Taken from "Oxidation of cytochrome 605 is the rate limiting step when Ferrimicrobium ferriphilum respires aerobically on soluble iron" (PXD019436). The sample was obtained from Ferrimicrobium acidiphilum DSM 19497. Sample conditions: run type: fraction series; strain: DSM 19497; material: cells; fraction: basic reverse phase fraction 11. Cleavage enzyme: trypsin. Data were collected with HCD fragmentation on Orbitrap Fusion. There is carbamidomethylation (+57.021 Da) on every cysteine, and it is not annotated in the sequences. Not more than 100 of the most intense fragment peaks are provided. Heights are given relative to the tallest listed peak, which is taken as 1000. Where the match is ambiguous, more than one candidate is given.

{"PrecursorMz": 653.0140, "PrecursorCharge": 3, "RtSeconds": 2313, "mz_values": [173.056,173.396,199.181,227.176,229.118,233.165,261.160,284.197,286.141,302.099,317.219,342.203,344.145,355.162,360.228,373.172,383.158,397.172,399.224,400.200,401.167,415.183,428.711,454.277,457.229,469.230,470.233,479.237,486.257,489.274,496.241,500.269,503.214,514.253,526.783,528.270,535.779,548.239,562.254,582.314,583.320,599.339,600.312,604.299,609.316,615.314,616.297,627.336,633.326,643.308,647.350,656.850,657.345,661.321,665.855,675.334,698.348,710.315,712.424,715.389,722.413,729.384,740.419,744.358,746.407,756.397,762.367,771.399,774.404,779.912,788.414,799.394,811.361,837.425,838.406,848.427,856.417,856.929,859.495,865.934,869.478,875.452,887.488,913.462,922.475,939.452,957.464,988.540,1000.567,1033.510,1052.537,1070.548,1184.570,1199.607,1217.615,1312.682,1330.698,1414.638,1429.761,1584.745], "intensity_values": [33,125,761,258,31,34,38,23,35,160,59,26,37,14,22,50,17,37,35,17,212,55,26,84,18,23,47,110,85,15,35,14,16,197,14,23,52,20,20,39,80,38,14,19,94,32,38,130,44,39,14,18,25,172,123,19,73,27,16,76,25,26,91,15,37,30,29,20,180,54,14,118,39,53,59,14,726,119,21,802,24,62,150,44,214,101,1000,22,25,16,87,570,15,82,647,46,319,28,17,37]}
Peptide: LLGDEVLFLTGTDEHGLK - 0.99
PTMs: none
Calculated mass: 1956.0204 Da
Cleavages seen: 15 of 17
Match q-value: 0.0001
From protein: Methionine--tRNA ligase (metG, A0A0D8FYT4)
Observed mass: 1956.020 Da
Residues whose order the peaks leave open: G16-K18
Ions assigned:
y3 317.219
y4 454.277
y5 583.320
y6 698.348
y7 799.394
y7^2 400.200
y8 856.417
y8^2 428.711
y9 957.464
y9^2 479.237
y10 1070.548
y10^2 535.779
y11 1217.615
y11^2 609.316
y12 1330.698
y12^2 665.855
y13 1429.761
y13^2 715.389
y14^2 779.912
y15^2 837.425
y16^2 865.934
y17^2 922.475
b2 227.176
b3 284.197
b4 399.224
b5 528.270
b6 627.336
b7 740.419
b8 887.488
b9 1000.567
y8-H2O 838.406
y9-H2O 939.452
y9-H2O^2 470.233
y10-H2O 1052.537
y11-H2O 1199.607
y11-H2O^2 600.312
y12-H2O 1312.682
y12-H2O^2 656.850
y12-NH3^2 657.345
y14-NH3^2 771.399
y16-H2O^2 856.929
y17-H2O^2 913.462
b7-H2O 722.413
b8-H2O 869.478
a2 199.181
a5 500.269
a6 599.339
a7 712.424
a8 859.495
int(GD) 173.056
int(EV) 229.118
int(LF-CO) 233.165
int(LF) 261.160
int(LGD) 286.141
int(GDE) 302.099
int(EVL) 342.203
int(DEV) 344.145
int(VLF) 360.228
int(GDEV) 401.167
int(LGDE) 415.183
int(DEVL) 457.229
int(EVLF) 489.274